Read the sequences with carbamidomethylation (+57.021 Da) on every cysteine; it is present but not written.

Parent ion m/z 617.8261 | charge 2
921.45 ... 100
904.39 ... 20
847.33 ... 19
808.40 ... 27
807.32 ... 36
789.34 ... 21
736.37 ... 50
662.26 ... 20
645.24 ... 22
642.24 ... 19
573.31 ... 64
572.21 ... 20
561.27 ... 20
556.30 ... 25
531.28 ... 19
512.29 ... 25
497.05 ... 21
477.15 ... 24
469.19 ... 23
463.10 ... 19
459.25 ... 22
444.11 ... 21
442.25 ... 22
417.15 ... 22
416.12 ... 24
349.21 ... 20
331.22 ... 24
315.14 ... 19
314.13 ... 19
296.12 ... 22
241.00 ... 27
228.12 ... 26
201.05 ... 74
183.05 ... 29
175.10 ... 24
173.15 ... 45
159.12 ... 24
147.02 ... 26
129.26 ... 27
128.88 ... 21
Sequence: EAINAYNQALK
How sure: 0.99
Modifications: none | Elemental formula: C54H87N15O18 | Cleavages seen: 8 of 10 | Protein: TPR repeat (Tery_4626, Q10VX6) | Residues: 242-252 | Neutral mass: 1233.638 Da
Annotated peaks:
921.45 ... 100 <y8>
904.39 ... 20 <b8>
847.33 ... 19 <unassigned>
808.40 ... 27 <unassigned>
807.32 ... 36 <y7>
789.34 ... 21 <unassigned>
736.37 ... 50 <y6>
662.26 ... 20 <b6>
645.24 ... 22 <b6-NH3>
642.24 ... 19 <unassigned>
573.31 ... 64 <y5>
572.21 ... 20 <unassigned>
561.27 ... 20 <unassigned>
556.30 ... 25 <y5-NH3>
531.28 ... 19 <unassigned>
512.29 ... 25 <unassigned>
497.05 ... 21 <unassigned>
477.15 ... 24 <unassigned>
469.19 ... 23 <unassigned>
463.10 ... 19 <unassigned>
459.25 ... 22 <y4>
444.11 ... 21 <unassigned>
442.25 ... 22 <y4-NH3>
417.15 ... 22 <unassigned>
416.12 ... 24 <unassigned>
349.21 ... 20 <unassigned>
331.22 ... 24 <y3>
315.14 ... 19 <unassigned>
314.13 ... 19 <b3>
296.12 ... 22 <b3-H2O>
241.00 ... 27 <unassigned>
228.12 ... 26 <unassigned>
201.05 ... 74 <b2>
183.05 ... 29 <b2-H2O>
175.10 ... 24 <unassigned>
173.15 ... 45 <a2>
159.12 ... 24 <unassigned>
147.02 ... 26 <y1>
129.26 ... 27 <unassigned>
128.88 ... 21 <unassigned>

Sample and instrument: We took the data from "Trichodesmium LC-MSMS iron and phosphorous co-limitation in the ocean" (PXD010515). The material is from Trichodesmium erythraeum IMS101. Sample conditions: strain: IMS101. Proteolysis was carried out with trypsin. Recorded on Orbitrap Fusion. Fragment tolerance: 0.5 m/z.